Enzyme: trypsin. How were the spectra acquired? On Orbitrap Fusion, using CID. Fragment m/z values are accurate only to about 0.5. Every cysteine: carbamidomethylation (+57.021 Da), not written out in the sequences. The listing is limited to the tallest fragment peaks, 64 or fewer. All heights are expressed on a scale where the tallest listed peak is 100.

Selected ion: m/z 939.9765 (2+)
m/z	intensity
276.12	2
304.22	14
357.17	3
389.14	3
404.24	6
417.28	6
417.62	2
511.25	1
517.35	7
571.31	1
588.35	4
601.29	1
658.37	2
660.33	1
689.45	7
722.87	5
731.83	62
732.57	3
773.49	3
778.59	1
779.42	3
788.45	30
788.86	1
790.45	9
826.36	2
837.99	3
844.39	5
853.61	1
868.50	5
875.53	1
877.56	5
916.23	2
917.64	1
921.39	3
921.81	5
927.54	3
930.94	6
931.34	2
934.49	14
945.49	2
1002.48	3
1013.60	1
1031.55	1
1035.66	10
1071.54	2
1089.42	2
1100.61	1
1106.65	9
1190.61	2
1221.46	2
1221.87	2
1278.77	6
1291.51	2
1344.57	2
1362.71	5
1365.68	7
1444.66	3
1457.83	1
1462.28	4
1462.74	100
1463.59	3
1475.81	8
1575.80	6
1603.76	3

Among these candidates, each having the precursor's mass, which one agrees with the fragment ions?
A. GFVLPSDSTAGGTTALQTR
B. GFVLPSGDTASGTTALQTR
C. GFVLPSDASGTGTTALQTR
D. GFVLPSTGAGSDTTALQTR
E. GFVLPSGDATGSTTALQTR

Option E. Counting the matched b and y ions gives 22 for A, 28 for B, 23 for C, 22 for D and 32 for E.

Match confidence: confident
Peaks accounted for: b3 (304.22) | y3 (404.24) | b4 (417.28) | y4 (517.35) | y5 (588.35) | b7 (658.37) | y6 (689.45) | y15-H2O(2+) (722.87) | y15(2+) (731.83) | y16-H2O(2+) (779.42) | y16(2+) (788.45) | y7 (790.45) | b9-H2O (826.36) | y17(2+) (837.99) | b9 (844.39) | y8 (877.56) | b10-H2O (927.54) | prec-H2O(2+) (930.94) | y9 (934.49) | b10 (945.49) | b11 (1002.48) | y10 (1035.66) | b12-H2O (1071.54) | y11 (1106.65) | b13 (1190.61) | y13 (1278.77) | b15 (1362.71) | y14 (1365.68) | y15-H2O (1444.66) | y15 (1462.74) | y15 M+1 (1463.59) | b16 (1475.81) | b17 (1603.76)